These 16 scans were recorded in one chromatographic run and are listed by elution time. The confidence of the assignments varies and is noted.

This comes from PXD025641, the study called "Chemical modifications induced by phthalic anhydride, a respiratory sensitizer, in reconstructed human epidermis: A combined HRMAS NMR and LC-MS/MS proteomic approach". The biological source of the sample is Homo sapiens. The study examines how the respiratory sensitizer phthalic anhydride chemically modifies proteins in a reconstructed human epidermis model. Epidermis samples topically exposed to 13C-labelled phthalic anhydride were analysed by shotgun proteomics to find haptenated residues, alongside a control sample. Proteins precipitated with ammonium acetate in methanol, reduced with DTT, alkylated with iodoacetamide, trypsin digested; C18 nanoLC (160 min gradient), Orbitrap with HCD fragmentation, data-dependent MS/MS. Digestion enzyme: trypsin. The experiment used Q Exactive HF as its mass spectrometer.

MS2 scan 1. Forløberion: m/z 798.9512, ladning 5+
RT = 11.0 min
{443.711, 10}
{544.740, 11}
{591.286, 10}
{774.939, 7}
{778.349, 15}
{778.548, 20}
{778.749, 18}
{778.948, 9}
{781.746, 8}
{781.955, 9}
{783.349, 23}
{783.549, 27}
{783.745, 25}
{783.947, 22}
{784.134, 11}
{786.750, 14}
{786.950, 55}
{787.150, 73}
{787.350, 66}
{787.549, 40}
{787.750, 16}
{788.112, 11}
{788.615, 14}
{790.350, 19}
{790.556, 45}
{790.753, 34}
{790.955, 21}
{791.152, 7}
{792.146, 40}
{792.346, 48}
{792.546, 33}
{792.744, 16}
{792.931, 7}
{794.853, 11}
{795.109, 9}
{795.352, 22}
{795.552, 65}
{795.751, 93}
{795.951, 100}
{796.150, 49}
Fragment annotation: 795.951 parent-NH3^5+ 2nd isotope, 795.751 parent-NH3^5+ isotope, 795.552 parent-NH3^5+, 796.150 parent-NH3^5+ 3rd isotope, 795.352 parent-H2O^5+, 544.740 y11^2+, 591.286 y6, 443.711 y9^2+
Interpretation: QGSHHEQSVDRSGHSGSHHSHTTSQGR(cit)SDASHGQSGSR
How sure: 15%
Competing matches: QGSHHEQSVDR(cit)SGHSGSHHSHTTSQGRSDASHGQSGSR, 15%; Q(deam)GSHHEQSVDRSGHSGSHHSHTTSQGRSDASHGQSGSR, 10%

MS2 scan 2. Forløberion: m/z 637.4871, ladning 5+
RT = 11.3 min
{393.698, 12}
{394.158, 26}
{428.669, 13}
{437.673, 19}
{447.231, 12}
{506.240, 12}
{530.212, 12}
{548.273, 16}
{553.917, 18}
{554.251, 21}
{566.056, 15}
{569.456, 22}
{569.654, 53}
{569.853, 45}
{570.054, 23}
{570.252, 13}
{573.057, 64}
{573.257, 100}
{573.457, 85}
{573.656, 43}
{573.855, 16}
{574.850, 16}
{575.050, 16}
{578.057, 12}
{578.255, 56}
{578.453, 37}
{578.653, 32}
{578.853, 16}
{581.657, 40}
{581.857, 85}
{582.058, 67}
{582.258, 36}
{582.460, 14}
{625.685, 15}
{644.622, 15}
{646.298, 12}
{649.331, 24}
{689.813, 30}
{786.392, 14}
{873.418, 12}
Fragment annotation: 689.813 y13^2+, 649.331 y6, 554.251 y16^3+ isotope, 553.917 y16^3+, 548.273 y5, 786.392 y7, 393.698 y7^2+, 873.418 y8, 646.298 y12^2+, 447.231 y4
Interpretation: GGRQ(deam)GSHQEQSVDRSGHSGSHHSHTTSQGR at M+1
How sure: 25%
Competing matches: GGRQGSHQEQ(deam)SVDRSGHSGSHHSHTTSQGR at M+1, 25%; GGRQGSHQ(deam)EQSVDRSGHSGSHHSHTTSQGR at M+1, 20%; GGRQGSHQEQSVDRSGHSGSHHSHTTSQGR at M+2, 20%

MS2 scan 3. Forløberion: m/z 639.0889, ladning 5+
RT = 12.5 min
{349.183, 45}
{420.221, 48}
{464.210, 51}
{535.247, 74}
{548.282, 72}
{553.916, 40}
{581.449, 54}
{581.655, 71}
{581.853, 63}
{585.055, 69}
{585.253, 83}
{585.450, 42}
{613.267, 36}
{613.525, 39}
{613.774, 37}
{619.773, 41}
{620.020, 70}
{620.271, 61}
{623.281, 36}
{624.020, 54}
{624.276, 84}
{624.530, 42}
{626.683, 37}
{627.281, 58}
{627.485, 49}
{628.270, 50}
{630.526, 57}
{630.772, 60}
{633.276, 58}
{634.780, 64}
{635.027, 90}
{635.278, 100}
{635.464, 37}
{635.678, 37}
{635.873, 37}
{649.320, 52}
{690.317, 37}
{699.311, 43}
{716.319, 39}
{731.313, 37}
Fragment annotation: 548.282 y5, 649.320 y6, 553.916 y16^3+, 635.678 parent-NH3^5+, 635.873 parent-NH3^5+ isotope
Interpretation: GGRQGSHHEQ(deam)SVDRSGHSGSHHSHTTSQGR
How sure: 25%
Competing matches: GGRQ(deam)GSHHEQSVDRSGHSGSHHSHTTSQGR, 25%; GGRQGSHHEQSVDRSGHSGSHHSHTTSQGR at M+1, 10%

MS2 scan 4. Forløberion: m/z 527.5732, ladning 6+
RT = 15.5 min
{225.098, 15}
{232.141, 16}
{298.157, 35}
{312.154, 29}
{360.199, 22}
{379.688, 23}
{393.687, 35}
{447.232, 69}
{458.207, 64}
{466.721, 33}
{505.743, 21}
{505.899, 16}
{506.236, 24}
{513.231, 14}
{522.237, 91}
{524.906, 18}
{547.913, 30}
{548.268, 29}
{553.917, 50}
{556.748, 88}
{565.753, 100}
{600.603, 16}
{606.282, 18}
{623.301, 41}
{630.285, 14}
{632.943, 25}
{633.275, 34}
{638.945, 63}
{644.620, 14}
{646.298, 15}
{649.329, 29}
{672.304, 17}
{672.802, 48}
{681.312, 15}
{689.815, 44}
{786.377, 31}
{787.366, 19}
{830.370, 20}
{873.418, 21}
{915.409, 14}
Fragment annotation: 565.753 b10^2+, 522.237 b9^2+, 556.748 b10-H2O^2+, 447.232 y4, 458.207 b8^2+, 553.917 y16^3+, 672.802 b12^2+, 689.815 y13^2+, 623.301 b6, 393.687 b7^2+, 312.154 b6^2+, 649.329 y6, 506.236 y14^3+ isotope, 360.199 y3, 873.418 y8, 505.743 y9^2+, 830.370 y16^2+, 524.906 y15^3+, 232.141 y2, 505.899 y14^3+, 225.098 SH internal, 646.298 y12^2+, 915.409 b8, 513.231 b9-H2O^2+
Interpretation: GRQGSHYEQSVDRSGHSGSHHSHTTSQGR at M+1
How sure: 90%

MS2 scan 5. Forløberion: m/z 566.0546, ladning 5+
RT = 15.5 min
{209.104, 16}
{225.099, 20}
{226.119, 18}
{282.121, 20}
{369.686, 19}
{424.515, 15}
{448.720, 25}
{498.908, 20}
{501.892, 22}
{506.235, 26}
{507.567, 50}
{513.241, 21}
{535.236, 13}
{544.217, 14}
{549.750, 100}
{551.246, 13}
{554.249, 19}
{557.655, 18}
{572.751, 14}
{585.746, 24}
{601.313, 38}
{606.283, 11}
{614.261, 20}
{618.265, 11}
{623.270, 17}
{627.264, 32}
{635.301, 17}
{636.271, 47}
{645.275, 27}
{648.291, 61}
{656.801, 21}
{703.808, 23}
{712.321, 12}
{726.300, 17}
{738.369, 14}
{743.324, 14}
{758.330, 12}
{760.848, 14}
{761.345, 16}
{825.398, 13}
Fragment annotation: 549.750 y11^2+, 648.291 y13-NH3^2+, 636.271 b12-H2O^2+, 601.313 y6, 645.275 b12^2+, 506.235 y10^2+, 448.720 y9^2+, 585.746 b11-H2O^2+, 513.241 y15^3+, 656.801 y13^2+, 225.099 HS internal, 282.121 b3, 369.686 y7^2+, 226.119 PQ internal, 726.300 b7, 761.345 y15-NH3^2+ isotope, 760.848 y15-NH3^2+, 738.369 y7, 825.398 y8, 712.321 y14-NH3^2+
Interpretation: SGHSGYHHSHTTPQGR(cit)SDASHGQSGPR
How sure: 90%

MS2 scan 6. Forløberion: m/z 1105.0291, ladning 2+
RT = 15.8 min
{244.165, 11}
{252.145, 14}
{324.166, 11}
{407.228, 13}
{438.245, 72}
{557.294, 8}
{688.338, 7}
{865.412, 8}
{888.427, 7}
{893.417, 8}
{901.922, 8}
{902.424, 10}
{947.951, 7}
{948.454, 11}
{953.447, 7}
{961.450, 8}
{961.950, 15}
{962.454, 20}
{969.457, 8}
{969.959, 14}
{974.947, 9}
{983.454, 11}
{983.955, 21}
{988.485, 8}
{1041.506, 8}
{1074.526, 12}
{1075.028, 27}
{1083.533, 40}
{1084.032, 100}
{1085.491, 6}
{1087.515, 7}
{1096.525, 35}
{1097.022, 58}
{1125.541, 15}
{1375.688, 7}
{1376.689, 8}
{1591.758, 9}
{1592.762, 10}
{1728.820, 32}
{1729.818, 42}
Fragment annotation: 1097.022 parent-NH3^2+ isotope, 1729.818 y15 isotope, 1096.525 parent-NH3^2+, 1728.820 y15, 983.955 b17^2+ isotope, 1125.541 y10, 407.228 y3, 324.166 b3, 983.454 b17^2+, 244.165 y2, 902.424 b16^2+ isotope, 1592.762 y14 isotope, 974.947 b17-NH3^2+, 1591.758 y14, 893.417 b16-NH3^2+, 988.485 y9, 901.922 b16^2+, 1376.689 y12 isotope, 1375.688 y12, 688.338 y6
Interpretation: VSHR(cit)HSEHIHTQAGSHYPK
How sure: 90%

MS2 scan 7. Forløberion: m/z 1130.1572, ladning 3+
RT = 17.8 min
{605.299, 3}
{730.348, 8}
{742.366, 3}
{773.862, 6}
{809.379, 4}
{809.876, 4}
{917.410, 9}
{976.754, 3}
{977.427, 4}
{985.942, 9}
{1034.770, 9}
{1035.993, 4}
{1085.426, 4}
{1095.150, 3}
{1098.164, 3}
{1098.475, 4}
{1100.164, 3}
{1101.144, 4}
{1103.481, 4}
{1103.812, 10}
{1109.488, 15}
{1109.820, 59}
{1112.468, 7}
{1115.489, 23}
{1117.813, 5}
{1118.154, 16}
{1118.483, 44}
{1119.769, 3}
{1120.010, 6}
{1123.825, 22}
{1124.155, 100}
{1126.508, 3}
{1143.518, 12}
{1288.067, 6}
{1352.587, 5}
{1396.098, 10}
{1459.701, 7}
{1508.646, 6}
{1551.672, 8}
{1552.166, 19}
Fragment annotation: 1124.155 parent-NH3^3+, 1123.825 parent-H2O^3+, 1552.166 y30^2+ isotope, 1143.518 y22^2+, 1396.098 y27^2+, 917.410 y18^2+, 985.942 y19^2+, 1551.672 y30^2+, 730.348 y14^2+, 1459.701 y14, 1288.067 y25^2+, 773.862 y15^2+, 1352.587 y26^2+, 809.876 y16^2+ isotope, 977.427 y19-NH3^2+, 1085.426 b10-NH3, 809.379 y16^2+, 605.299 y6, 742.366 y7
Interpretation: Q(deam)RSSHSESSDSEVHSEASPTHSGHTHSQAGSR at M+1
How sure: 65%
Competing matches: QRSSHSESSDSEVHSEASPTHSGHTHSQAGSR at M+2, 20%

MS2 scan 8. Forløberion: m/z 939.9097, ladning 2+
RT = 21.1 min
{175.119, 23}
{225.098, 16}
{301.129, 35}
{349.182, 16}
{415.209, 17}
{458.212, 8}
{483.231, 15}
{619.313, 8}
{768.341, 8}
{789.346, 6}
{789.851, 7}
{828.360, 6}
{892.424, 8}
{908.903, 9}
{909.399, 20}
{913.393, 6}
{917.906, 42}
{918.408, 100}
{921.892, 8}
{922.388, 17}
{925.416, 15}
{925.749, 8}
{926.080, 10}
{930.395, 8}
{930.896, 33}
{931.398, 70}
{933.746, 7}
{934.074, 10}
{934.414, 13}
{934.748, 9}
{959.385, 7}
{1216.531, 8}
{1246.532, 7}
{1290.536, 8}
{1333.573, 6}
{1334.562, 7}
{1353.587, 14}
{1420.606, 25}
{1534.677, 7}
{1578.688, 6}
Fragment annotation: 931.398 parent-NH3^2+ 2nd isotope, 301.129 b2, 930.896 parent-NH3^2+ isotope, 1420.606 y13, 175.119 y1, 619.313 y6, 930.395 parent-NH3^2+, 892.424 y8, 1246.532 y11, 1333.573 y12
Interpretation: YHRSSC(cam)GHSWSGGKDR at M+2
How sure: 90%

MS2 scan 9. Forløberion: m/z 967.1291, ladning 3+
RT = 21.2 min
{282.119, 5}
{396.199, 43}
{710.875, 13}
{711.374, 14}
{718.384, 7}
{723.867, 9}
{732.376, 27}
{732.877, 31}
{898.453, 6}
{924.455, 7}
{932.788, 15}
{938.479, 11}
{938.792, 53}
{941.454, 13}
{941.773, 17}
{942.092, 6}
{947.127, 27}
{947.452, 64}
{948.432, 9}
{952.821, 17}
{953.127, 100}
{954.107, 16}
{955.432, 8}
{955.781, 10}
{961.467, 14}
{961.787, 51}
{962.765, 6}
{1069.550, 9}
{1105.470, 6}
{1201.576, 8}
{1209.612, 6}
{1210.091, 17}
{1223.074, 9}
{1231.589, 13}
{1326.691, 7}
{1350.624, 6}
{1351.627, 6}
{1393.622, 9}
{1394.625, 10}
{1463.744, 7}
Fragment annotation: 718.384 y7, 1351.627 y14, 282.119 b3
Interpretation: HGSRHQLQSADSSRHSGTGHGQASSAVR at M+1
How sure: 30%

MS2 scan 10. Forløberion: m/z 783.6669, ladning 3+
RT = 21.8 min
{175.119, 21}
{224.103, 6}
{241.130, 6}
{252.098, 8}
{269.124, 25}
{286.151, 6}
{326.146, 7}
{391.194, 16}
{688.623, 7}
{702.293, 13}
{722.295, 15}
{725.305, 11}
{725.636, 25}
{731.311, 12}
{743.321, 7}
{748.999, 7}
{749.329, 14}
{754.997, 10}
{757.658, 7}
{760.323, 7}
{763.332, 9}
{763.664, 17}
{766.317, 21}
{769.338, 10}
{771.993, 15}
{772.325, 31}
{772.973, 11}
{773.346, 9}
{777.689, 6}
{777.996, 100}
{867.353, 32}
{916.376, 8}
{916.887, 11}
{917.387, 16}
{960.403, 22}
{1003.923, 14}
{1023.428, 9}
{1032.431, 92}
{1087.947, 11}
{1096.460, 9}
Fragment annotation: 777.996 parent-NH3^3+, 1032.431 y19^2+, 867.353 y15^2+, 269.124 b2-NH3, 960.403 y17^2+, 175.119 y1, 391.194 y3, 917.387 y16^2+ isotope, 722.295 y6, 1003.923 y18^2+, 702.293 y12^2+, 731.311 y20^3+, 916.887 y16^2+, 1087.947 b20^2+, 1096.460 y20^2+, 1023.428 b19^2+, 916.376 y8, 688.623 y19^3+, 326.146 b3-NH3, 286.151 b2
Interpretation: R(cit)QGSSVSQDRDSEGHSEDSER
How sure: 99%

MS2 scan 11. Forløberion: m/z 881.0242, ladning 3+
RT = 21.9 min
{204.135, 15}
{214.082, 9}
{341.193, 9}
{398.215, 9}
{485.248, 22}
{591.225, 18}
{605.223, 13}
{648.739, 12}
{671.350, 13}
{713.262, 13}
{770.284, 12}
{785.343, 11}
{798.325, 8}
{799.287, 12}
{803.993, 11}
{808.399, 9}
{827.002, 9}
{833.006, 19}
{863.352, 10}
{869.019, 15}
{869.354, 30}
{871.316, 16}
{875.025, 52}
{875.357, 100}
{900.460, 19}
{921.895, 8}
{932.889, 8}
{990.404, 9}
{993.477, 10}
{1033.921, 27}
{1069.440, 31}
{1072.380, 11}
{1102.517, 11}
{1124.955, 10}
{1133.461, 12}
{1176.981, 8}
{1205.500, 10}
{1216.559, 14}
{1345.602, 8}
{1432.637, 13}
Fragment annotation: 875.357 parent-NH3^3+, 875.025 parent-H2O^3+, 1069.440 y21^2+, 1033.921 y20^2+, 485.248 y5, 833.006 y25^3+, 900.460 y9, 871.316 b18^2+, 204.135 y2, 1216.559 y12, 605.223 b13^2+, 671.350 y7, 1432.637 y14, 713.262 b15^2+, 770.284 b16^2+, 799.287 b9, 1133.461 y22^2+, 648.739 b14^2+, 1072.380 b12, 1102.517 y11, 785.343 y15^2+, 1124.955 y22-NH3^2+, 1205.500 y24^2+, 341.193 y3, 214.082 b3-H2O, 398.215 y4, 990.404 y19^2+, 1345.602 y13, 1176.981 y23^2+, 921.895 y18^2+
Interpretation: GSSGSQASDSEGHSENSDTQSVSGHGK + a sodium ion in place of a proton (+21.982 Da) (site open)
How sure: 90%

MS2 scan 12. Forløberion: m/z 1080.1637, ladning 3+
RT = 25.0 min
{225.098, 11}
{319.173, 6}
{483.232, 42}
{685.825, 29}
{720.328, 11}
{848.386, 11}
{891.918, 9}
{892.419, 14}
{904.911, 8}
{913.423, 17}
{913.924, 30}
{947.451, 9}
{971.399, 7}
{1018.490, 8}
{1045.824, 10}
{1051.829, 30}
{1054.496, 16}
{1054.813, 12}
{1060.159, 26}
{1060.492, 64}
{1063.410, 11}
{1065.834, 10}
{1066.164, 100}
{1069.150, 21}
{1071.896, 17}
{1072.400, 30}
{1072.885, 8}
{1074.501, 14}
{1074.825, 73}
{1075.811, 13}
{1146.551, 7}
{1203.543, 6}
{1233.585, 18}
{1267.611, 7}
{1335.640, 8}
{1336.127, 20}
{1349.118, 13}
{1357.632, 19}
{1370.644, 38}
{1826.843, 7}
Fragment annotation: 1370.644 y13, 685.825 y13^2+, 1233.585 y12, 225.098 b2, 720.328 y7, 848.386 y8, 947.451 y9, 1018.490 y10, 1146.551 y11, 319.173 y3
Interpretation: HSGSRHHEASTHADISRHSQAVQGQSEGSR at M+2
How sure: 90%

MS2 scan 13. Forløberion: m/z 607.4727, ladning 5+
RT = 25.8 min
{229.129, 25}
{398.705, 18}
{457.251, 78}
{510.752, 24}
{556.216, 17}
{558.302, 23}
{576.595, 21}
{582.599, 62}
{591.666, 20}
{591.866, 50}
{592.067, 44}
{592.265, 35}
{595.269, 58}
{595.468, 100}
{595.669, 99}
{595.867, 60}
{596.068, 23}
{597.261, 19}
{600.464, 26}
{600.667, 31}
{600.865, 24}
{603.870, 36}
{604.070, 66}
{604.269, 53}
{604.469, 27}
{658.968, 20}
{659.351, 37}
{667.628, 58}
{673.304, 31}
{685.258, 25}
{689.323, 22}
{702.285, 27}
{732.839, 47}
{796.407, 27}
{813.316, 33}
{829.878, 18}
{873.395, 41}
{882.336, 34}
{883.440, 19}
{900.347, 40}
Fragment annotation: 457.251 y4, 604.070 parent-NH3^5+, 582.599 y16^3+, 604.269 parent-NH3^5+ isotope, 732.839 y13^2+, 873.395 y16^2+, 900.347 b8-NH3, 659.351 y6, 603.870 parent-H2O^5+, 813.316 b7-NH3, 673.304 y18^3+, 796.407 y7, 604.469 parent-NH3^5+ 2nd isotope, 702.285 b6, 229.129 y4^2+, 685.258 b6-NH3, 510.752 y9^2+, 558.302 y5, 689.323 y12^2+, 883.440 y8, 398.705 y7^2+, 829.878 y15^2+, 556.216 b5-NH3
Interpretation: QGSYHEQSVDR(cit)SGHSGYHHSHTTPQGR
How sure: 35%

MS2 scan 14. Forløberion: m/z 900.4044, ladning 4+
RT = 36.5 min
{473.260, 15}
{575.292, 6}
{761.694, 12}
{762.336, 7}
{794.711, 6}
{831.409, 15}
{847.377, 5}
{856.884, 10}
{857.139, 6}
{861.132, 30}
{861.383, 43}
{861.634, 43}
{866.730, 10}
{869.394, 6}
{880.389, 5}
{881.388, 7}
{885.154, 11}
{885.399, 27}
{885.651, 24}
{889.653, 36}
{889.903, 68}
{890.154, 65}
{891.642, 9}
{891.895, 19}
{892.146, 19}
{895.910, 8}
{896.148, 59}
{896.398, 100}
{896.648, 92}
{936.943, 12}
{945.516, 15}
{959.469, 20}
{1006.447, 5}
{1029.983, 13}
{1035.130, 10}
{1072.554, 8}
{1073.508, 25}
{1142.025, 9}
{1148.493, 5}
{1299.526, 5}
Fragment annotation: 861.383 y33^4+ isotope, 861.634 y33^4+ 2nd isotope, 861.132 y33^4+, 1073.508 y20^2+, 959.469 y9, 831.409 y8, 1029.983 y19^2+, 761.694 y21^3+, 936.943 y18^2+, 1035.130 y29^3+, 866.730 y24^3+, 1142.025 y21^2+, 895.910 parent-NH3^4+, 1072.554 y10, 794.711 y22^3+, 575.292 y5, 880.389 b25^3+
Interpretation: RGSGHSESSDSEVHSWGSHTHSGHIQGQAGSQQR at M+1
How sure: 35%

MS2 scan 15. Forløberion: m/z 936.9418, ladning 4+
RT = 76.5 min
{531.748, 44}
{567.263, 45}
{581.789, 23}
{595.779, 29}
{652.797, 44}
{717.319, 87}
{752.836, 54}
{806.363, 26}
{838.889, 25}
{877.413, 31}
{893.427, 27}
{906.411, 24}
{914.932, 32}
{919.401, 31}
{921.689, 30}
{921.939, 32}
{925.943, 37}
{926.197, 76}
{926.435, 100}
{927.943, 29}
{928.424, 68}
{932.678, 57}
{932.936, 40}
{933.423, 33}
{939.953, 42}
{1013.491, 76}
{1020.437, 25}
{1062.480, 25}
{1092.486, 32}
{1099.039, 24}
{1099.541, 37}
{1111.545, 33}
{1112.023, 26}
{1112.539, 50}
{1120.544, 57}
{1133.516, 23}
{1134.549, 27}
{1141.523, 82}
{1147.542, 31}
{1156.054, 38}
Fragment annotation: 717.319 b15^2+, 1120.544 y20^2+, 752.836 b16^2+, 567.263 b12^2+, 531.748 b11^2+, 652.797 b14^2+, 932.936 b19^2+, 1156.054 y21^2+, 1111.545 y20-H2O^2+, 877.413 b9, 1147.542 y21-NH3^2+, 595.779 b13^2+, 806.363 b8, 1112.023 y20-NH3^2+, 1062.480 b11, 838.889 y15-NH3^2+, 1133.516 b12
Interpretation: FGQGAHHAAGQAGNEAGRFGQ(deam)GVHHGLSEGWKETEK at M+1
How sure: 70%
Competing matches: FGQGAHHAAGQAGNEAGRFGQGVHHGLSEGWKETEK at M+2, 20%

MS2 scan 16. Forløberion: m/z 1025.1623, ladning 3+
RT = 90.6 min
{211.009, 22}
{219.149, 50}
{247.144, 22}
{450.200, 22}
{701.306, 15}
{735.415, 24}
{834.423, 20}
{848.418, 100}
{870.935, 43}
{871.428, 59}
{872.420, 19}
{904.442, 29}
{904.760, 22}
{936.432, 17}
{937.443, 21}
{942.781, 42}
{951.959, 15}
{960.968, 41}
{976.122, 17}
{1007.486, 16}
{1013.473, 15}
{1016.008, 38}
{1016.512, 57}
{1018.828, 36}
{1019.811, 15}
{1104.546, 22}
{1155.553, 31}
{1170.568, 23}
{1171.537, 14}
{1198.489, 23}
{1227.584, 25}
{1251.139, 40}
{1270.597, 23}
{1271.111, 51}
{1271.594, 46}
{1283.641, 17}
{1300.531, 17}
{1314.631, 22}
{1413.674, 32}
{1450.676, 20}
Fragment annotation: 219.149 a2, 1155.553 y11, 1270.597 y24^2+, 247.144 b2, 1104.546 y21^2+, 450.200 y4, 1283.641 y12, 701.306 y6
Interpretation: VFN(deam)GLSNMGSHTGKELDKGVQGLNHGMDK at M+2
How sure: 70%
Competing matches: VFNGLSN(deam)MGSHTGKELDKGVQGLNHGMDK at M+2, 20%